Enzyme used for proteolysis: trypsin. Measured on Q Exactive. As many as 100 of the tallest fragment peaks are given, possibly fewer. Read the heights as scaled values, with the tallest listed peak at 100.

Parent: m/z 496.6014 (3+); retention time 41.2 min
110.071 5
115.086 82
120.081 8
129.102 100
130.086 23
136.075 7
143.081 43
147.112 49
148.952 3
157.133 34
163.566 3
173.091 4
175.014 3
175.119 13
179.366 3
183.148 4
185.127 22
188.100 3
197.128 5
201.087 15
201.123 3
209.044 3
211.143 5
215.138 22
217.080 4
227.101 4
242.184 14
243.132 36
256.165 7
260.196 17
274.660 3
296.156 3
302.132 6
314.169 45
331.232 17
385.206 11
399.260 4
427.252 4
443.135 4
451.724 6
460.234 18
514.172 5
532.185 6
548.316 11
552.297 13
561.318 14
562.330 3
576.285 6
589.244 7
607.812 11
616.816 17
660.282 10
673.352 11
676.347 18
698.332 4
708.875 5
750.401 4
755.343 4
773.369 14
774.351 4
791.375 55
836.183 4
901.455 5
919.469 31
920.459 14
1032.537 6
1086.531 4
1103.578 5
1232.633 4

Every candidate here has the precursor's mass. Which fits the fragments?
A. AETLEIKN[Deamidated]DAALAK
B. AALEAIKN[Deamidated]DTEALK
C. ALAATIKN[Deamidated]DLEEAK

AALEAIKN[Deamidated]DTEALK (B).

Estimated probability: 99%
Marked peaks: a2 at 115.086 | y1-18 at 129.102 | y1-17 at 130.086 | b2 at 143.081 | y1 at 147.112 | internal-AL-28 at 157.133 | internal-EA-28 at 173.091 | internal-AL at 185.127 | internal-EA at 201.087 | internal-LE-28 at 215.138 | internal-DT at 217.080 | y2-18 at 242.184 | internal-LE at 243.132 | b3 at 256.165 | y2 at 260.196 | internal-TEA at 302.132 | internal-ALE at 314.169 | y3 at 331.232 | b4 at 385.206 | internal-LEAI at 427.252 | y8-17^2 at 451.724 | y8^2 at 460.234 | y10^2 at 552.297 | y5 at 561.318 | y11-18^2 at 607.812 | y11^2 at 616.816 | y12^2 at 673.352 | y6 at 676.347 | y13^2 at 708.875 | y7-18 at 773.369 | y7-17 at 774.351 | y7 at 791.375 | y8-18 at 901.455 | y8 at 919.469 | y9 at 1032.537 | y10 at 1103.578 | y11 at 1232.633